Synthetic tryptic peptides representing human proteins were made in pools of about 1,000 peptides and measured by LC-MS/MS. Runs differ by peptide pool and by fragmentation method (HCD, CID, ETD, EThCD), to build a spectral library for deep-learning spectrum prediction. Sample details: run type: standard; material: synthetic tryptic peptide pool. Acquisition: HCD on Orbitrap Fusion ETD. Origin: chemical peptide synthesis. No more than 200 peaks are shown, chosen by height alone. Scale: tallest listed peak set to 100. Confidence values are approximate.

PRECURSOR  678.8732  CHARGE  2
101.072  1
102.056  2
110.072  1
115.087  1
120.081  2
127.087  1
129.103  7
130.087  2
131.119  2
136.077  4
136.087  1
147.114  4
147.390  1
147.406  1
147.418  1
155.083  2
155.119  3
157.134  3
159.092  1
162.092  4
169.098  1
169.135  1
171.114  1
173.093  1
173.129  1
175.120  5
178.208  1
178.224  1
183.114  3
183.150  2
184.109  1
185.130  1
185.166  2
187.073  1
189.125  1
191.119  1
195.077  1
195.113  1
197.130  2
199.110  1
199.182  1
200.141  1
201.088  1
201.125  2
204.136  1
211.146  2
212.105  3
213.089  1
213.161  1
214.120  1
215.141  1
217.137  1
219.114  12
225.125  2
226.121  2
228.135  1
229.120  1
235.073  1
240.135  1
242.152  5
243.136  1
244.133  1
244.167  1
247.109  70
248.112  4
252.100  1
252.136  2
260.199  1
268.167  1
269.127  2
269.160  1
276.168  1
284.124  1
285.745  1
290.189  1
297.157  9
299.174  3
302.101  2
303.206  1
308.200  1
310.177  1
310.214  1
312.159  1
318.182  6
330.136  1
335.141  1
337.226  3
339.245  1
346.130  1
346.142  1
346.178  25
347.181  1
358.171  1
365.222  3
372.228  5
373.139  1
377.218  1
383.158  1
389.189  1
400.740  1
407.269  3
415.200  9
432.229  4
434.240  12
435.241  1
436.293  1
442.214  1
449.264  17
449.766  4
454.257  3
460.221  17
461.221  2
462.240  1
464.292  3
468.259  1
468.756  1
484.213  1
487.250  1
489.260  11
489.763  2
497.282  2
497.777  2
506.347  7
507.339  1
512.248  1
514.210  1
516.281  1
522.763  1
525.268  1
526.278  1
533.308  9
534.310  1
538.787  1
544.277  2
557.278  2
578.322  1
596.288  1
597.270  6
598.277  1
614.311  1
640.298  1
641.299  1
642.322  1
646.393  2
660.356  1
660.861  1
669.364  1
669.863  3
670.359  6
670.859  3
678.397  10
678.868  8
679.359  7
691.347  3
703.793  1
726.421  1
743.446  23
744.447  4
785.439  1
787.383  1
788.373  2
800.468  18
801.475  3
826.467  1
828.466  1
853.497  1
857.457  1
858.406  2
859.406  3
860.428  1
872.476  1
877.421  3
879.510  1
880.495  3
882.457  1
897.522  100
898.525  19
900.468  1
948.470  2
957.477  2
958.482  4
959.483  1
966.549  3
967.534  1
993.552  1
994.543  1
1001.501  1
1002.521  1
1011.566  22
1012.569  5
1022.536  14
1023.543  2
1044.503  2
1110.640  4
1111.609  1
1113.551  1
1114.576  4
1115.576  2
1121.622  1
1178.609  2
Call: [+26.0157]-YGVNPGPIVGTTR
Confidence in the match: 0.90
Mods: an acetaldehyde adduct on the N-terminus
Theoretical neutral mass: 1355.7197 Da
Share of listed intensity explained: 69%
Cleavages seen: 11 of 12
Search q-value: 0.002
Neutral mass: 1355.732 Da
Stretches of unproven order: Y1-G2
Marked peaks: 897.522 (y9) | 247.109 (b2) | 346.178 (b3) | 743.446 (y7) | 1011.566 (y10) | 898.525 (y9 M+1) | 800.468 (y8) | 460.221 (b4) | 449.264 (y9++) | 219.114 (a2) | 434.240 (y4) | 533.308 (y5) | 678.868 (prec++) | 679.359 (prec++ M+1) | 318.182 (a3) | 670.359 (prec-NH3++) | 597.270 (b6-NH3) | 372.228 (y7++) | 1012.569 (y10 M+1) | 175.120 (y1) | 1110.640 (y11) | 136.077 (imm(Y)) | 744.447 (y7 M+1) | 248.112 (b2 M+1) | 162.092 (a1) | 432.229 (a4) | 449.766 (y9++ M+1) | 801.475 (y8 M+1) | 365.222 (PGPI internal) | 880.495 (y9-NH3) | 670.859 (prec-NH3++ M+1) | 212.105 (NP internal) | 669.863 (prec-H2O++) | 464.292 (PGPIV internal) | 155.083 (PG internal) | 461.221 (b4 M+1) | 211.146 (PI internal) | 497.777 (y10-NH3++) | 183.150 (PI-CO internal) | 497.282 (y10-H2O++) | 646.393 (y6) | 252.136 (PGP internal) | 185.166 (IV-CO internal) | 269.127 (NPG internal) | 557.278 (b5) | 993.552 (y10-H2O) | 377.218 (y3) | 994.543 (y10-H2O M+1) | 879.510 (y9-H2O) | 268.167 (GPI internal) | 347.181 (b3 M+1) | 400.740 (y8++) | 213.161 (IV internal) | 442.214 (b4-H2O) | 276.168 (y2) | 435.241 (y4 M+1) | 214.120 (VN internal) | 534.310 (y5 M+1) | 596.288 (b6-H2O) | 598.277 (b6-NH3 M+1) | 127.087 (PG-CO internal) | 726.421 (y7-NH3) | 184.109 (NP-CO internal) | 516.281 (y5-NH3) | 310.214 (PIV internal)